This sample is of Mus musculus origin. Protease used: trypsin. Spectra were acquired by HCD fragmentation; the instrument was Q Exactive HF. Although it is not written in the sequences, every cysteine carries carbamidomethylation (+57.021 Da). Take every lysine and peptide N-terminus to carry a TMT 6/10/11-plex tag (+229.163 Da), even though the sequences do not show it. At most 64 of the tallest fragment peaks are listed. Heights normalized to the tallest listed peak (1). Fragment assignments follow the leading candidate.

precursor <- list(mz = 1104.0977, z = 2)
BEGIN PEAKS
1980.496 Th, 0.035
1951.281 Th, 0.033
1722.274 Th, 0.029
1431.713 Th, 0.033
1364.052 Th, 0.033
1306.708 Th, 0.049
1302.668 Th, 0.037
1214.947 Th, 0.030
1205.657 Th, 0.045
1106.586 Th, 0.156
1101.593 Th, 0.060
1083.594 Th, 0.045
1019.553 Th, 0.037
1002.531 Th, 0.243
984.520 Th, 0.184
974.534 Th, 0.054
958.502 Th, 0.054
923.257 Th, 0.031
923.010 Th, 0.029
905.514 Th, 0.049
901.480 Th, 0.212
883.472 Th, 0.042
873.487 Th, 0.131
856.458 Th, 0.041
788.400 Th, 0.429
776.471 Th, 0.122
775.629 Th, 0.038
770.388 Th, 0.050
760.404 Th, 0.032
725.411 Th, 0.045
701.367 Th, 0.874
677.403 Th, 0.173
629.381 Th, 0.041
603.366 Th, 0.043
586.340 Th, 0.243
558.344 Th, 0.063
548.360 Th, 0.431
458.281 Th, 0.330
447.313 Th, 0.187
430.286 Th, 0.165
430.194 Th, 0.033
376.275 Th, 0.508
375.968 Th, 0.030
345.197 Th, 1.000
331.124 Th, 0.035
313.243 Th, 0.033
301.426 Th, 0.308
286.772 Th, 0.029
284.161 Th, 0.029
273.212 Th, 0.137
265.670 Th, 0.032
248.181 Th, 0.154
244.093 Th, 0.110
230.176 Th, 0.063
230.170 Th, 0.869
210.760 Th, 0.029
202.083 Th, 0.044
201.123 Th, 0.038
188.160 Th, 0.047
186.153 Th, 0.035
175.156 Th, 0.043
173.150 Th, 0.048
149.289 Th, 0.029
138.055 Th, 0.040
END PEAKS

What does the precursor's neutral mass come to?
The neutral mass is 2206.181 Da, from (m/z − 1.00728) × 2.

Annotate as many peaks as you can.
y(1) +K: 376.275
y(2) +A: 447.313
y(3) +T: 548.360
y(4) +Q(+0.98): 677.403
y(5) +V: 776.471
y(6) +E: 905.514
y(7) +N: 1019.553
y(8) +S: 1106.586
y(9) +V: 1205.657
y(10) +T: 1306.708
b(1) +D: 345.197
b(2) +I: 458.281
b(3) +Q: 586.340
b(4) +D: 701.367
b(5) +S: 788.400
b(6) +L: 901.480
b(7) +T: 1002.531
b(8) +V: 1101.593
b(10) +SN: 1302.668
b(11) +E: 1431.713
b(5)-H2O: 770.388
b(6)-H2O: 883.472
b(7)-H2O: 984.520
b(8)-H2O: 1083.594
a(2): 430.286
a(3): 558.344
a(5): 760.404
a(6): 873.487
a(7): 974.534
int SL: 201.123
int SN: 202.083
int QD: 244.093
int QDS: 331.124
int VSNE: 430.194
cleaved tag: 230.170

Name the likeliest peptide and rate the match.
DIQDSLTVSNEVQ(+0.98)TAK (confident)

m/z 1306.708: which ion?
m/z 1306.708, ion y(10), the last 10 residues (TVSNEVQTAK), charge 1+.

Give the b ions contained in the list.
b1, b2, b3, b4, b5, b6, b7, b8, b10 and b11.